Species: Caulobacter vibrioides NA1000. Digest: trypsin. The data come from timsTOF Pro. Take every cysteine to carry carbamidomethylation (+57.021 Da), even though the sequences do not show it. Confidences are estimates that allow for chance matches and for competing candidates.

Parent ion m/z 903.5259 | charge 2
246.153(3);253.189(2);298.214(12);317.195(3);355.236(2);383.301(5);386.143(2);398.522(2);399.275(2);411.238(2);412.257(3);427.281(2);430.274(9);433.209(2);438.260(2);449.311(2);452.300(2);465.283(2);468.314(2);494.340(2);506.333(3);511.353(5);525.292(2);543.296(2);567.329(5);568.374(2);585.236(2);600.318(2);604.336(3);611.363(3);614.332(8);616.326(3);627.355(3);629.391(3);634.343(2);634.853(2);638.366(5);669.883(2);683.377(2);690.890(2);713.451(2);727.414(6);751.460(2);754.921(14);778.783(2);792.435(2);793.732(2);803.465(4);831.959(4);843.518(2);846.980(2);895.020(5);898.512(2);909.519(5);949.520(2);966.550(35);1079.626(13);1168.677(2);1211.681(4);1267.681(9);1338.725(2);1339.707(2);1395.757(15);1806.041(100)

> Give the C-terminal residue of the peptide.
It is arginine (R).

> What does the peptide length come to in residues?
It contains 19 residues.

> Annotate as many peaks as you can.
m/z 246.15: y2
m/z 317.20: y3
m/z 430.27: y4
m/z 567.33: y5
m/z 638.37: y6
m/z 751.46: y7
m/z 909.52: y9
m/z 966.55: y10
m/z 1079.63: y11
m/z 1267.68: y13
m/z 634.34: y13^2
m/z 1338.73: y14
m/z 1395.76: y15
m/z 754.92: y16^2
m/z 846.98: y18^2
m/z 298.21: b3
m/z 468.31: b5
m/z 727.41: b8
m/z 1168.68: b13
m/z 949.52: y10-NH3
m/z 895.02: prec-NH3^2
m/z 1806.04: prec
m/z 355.24: ALIG internal

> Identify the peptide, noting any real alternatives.
IALIGAGMIGGTLAHIAAR - secure, 99%

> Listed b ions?
b3, b5, b8 and b13.

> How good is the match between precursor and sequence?
Taking 903.5246 as the calculated m/z, the error equals +1.5 ppm.

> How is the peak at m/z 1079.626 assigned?
That peak, m/z 1079.626, is y11: the last 11 residues (IGGTLAHIAAR), charge 1+.

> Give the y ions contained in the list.
y2, y3, y4, y5, y6, y7, y9, y10, y11, y13, y14, y15, y16 and y18.